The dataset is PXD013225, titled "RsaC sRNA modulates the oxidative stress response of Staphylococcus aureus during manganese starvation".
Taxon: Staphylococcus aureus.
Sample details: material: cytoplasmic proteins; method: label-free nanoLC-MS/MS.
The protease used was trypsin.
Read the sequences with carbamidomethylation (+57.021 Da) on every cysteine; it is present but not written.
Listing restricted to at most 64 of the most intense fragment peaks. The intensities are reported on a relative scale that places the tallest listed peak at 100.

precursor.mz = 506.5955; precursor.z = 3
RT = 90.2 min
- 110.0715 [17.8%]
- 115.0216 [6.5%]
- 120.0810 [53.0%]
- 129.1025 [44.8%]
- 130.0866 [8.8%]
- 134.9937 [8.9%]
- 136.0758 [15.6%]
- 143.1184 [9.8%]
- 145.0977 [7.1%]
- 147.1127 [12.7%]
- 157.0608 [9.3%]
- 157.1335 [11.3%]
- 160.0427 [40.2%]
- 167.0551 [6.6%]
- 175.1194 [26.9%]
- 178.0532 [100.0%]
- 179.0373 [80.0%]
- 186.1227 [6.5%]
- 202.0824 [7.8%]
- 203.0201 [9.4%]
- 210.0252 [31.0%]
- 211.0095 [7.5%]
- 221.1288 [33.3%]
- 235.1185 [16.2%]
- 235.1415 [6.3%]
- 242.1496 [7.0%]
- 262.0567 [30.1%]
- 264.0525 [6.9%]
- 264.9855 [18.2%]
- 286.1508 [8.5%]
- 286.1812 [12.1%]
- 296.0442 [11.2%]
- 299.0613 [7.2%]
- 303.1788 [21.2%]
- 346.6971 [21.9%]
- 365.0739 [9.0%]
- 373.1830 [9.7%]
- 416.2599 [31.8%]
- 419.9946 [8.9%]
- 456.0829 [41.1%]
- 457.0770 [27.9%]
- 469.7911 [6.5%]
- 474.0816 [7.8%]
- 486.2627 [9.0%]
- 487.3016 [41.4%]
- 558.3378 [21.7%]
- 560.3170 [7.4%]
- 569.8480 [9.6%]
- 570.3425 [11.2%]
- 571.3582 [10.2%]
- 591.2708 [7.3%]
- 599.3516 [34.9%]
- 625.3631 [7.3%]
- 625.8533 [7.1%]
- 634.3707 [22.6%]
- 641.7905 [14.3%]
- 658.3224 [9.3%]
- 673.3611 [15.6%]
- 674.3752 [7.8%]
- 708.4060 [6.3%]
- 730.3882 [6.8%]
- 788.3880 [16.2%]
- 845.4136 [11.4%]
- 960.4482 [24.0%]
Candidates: {"SERIIMDDAAIQR": "99%"}
PTMs: none | Chemical formula: C62H108N20O22S | Theoretical neutral mass: 1516.7668 Da | Precursor error: -1.4 ppm | Matched intensity: 25% | Bonds covered: 10 of 12 | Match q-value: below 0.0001 | Taxon: Staphylococcus aureus | Neutral mass: 1516.765 Da
Peak annotations:
y4: 487.3016
b5: 599.3516
y3: 416.2599
y1: 175.1194
b8: 960.4482
y5: 558.3378
y2: 303.1788
y7: 788.3880
y6: 673.3611
b7: 845.4136
a5: 571.3582
b3: 373.1830
b4: 486.2627
y2-NH3: 286.1508
b6: 730.3882